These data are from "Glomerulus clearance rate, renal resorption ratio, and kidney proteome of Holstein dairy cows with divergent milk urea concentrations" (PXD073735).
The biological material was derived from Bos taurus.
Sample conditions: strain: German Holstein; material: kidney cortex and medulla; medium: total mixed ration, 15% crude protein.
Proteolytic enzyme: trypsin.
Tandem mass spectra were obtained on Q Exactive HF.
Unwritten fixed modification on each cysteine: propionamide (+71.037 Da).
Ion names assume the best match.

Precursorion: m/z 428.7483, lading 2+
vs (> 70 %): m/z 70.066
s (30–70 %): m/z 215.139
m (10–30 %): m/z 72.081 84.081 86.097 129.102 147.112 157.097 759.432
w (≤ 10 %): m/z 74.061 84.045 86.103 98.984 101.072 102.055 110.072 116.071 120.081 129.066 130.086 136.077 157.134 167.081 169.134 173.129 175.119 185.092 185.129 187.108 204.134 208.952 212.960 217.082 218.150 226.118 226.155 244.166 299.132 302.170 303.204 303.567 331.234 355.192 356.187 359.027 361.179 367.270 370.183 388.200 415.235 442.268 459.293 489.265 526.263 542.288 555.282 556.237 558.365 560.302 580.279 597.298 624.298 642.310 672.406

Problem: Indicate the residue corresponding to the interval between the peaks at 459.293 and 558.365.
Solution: Between the peaks lies a gap of 99.072, matching valine (V), for which the residue mass is 99.068.

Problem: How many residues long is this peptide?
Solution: 8 residues in total.

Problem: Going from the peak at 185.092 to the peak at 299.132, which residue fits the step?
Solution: The peaks are 114.040 apart, matching asparagine (N) with residue mass 114.043.

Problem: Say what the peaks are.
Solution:
- 147.112: y1 +K
- 218.150: y2 +A
- 331.234: y3 +L
- 459.293: y4 +Q
- 558.365: y5 +V
- 672.406: y6 +N
- 759.432: y7 +S
- 185.092: b2 +PS
- 299.132: b3 +N
- 526.263: b5 +VQ
- 129.102: y1-18
- 130.086: y1-17
- 442.268: y4-17
- 167.081: b2-18
- 157.097: a2
- 157.134: internal LA-28
- 185.129: internal LA
- 70.066: imm P
- 72.081: imm V
- 84.045: imm Q-17
- 84.081: imm K-17
- 86.097: imm L/I
- 101.072: imm Q

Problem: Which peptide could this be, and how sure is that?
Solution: PSNVQLAK (99%)

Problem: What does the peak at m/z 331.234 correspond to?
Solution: Ion: y3. m/z: 331.234. Corresponds to the last 3 residues (LAK), charge 1+.

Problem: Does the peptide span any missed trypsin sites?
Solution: No missed sites.

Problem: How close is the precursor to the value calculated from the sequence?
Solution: We calculate m/z 428.7480, so the error is +0.7 ppm.

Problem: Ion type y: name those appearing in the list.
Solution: y1, y2, y3, y4, y5, y6 and y7.